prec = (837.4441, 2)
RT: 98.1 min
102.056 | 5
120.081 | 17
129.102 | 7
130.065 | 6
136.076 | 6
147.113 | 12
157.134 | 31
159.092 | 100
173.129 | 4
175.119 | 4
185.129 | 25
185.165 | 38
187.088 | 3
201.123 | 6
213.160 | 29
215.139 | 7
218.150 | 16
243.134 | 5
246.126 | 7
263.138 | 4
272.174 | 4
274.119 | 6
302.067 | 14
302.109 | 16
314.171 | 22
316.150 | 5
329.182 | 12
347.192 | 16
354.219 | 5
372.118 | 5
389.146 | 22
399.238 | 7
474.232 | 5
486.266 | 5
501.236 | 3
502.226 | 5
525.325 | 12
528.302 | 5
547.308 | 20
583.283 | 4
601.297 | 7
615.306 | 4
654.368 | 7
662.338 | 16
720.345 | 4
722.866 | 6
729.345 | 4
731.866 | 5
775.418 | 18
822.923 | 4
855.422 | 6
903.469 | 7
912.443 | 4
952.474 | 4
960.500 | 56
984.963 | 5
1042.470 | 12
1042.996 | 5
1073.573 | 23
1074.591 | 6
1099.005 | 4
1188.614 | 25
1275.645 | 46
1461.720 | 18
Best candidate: VLWSDLGQLDSIEAK
Confidence: 99%
Other candidates: n/a
Modifications: none
Monoisotopic mass: 1672.8672 Da
Mass error: +3.8 ppm
Intensity explained: 69%
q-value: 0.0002
Neutral mass: 1672.874 Da
Order taken from the database: V1-L2, S11-I12
Fragment annotation: 102.056: Imm-E; 129.102: y1-H2O; 147.113: y1; 159.092: Imm-W; 185.165: a2; 201.123: y2-NH3; 213.160: b2; 215.139: internal-IE-CO; 218.150: y2; 243.134: internal-IE; 246.126: internal-WS-CO; 274.119: internal-WS; 314.171: internal-IEA; 316.150: internal-SDL; 329.182: y3-H2O; 347.192: y3; 389.146: internal-WSD; 399.238: b3; 486.266: b4; 502.226: internal-LWSD; 547.308: y5; 583.283: b5-H2O; 601.297: b5; 662.338: y6; 775.418: y7; 903.469: y8; 960.500: y9; 1073.573: y10; 1188.614: y11; 1275.645: y12; 1461.720: y13

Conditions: Sample: Arabidopsis thaliana. Sample conditions: strain: Columbia-0; genotype: wild type. The proteins underwent trypsin digestion. Data were collected with HCD fragmentation on Q Exactive HF.